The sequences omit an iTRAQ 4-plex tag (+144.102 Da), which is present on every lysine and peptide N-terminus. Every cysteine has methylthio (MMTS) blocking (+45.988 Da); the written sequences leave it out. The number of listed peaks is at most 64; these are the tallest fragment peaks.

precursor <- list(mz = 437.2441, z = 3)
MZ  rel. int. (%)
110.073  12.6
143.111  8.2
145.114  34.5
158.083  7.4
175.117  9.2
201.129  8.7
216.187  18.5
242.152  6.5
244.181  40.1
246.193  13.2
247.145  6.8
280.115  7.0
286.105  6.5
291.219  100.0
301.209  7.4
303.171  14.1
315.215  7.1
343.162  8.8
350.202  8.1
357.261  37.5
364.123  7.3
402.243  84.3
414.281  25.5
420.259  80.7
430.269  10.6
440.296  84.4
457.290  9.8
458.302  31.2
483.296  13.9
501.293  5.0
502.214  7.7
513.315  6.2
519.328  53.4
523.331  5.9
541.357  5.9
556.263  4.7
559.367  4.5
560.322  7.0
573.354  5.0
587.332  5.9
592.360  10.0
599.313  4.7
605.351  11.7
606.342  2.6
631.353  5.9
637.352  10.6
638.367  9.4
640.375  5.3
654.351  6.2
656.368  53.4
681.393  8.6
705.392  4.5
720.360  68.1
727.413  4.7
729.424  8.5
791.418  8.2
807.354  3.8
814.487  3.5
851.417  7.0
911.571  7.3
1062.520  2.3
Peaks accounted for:
mz,ion
291.219,y1 +K
420.259,y2 +E
519.328,y3 +V
705.392,y5 +DA
244.181,b1 +V
357.261,b2 +L
458.302,b3 +T
605.351,b4 +M[+15.9949]
720.360,b5 +D
791.418,b6 +A
402.243,y2-H2O
440.296,b3-H2O
587.332,b4-H2O
727.413,b6-CH4SO
What it could be:
- VLTM[+15.9949]DAVEK [99%]
Formula: C51[13C]6H100N12[15N]2O18S
Calculated mass: 1308.7203 Da
From protein: Transketolase (tkt-2, B7JBD0)
Position in protein: 12-20
Taxon: Acidithiobacillus ferrooxidans
Neutral mass: 1308.710 Da
Residues whose order the peaks leave open: none

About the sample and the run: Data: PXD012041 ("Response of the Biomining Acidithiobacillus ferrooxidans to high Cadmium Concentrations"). The sample is from Acidithiobacillus ferrooxidans ATCC 53993. Sample conditions: strain: ATCC 53993; material: cells; itraq mix: control (114), adapted to 100 mM CdSO4 (115), 60 min shock in 75 mM CdSO4 (116). The sample was digested using trypsin. The peptides were measured on TripleTOF 5600.